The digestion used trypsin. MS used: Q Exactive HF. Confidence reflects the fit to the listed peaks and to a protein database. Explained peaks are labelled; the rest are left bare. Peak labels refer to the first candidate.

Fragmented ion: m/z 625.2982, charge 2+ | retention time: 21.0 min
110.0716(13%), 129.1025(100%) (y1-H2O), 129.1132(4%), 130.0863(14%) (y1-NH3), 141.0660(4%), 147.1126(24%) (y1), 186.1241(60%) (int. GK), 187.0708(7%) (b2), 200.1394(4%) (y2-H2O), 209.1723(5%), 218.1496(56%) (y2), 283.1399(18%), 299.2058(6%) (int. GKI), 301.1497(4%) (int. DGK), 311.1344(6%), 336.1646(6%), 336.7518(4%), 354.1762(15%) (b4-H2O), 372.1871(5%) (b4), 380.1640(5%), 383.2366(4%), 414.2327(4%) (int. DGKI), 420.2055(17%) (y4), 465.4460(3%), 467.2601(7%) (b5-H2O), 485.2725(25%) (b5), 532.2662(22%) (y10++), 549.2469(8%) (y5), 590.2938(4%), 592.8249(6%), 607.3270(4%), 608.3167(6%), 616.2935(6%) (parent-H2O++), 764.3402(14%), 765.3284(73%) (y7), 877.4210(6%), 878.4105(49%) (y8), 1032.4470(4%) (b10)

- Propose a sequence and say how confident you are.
  ADGKISEQ(+0.98)SDAK (confident)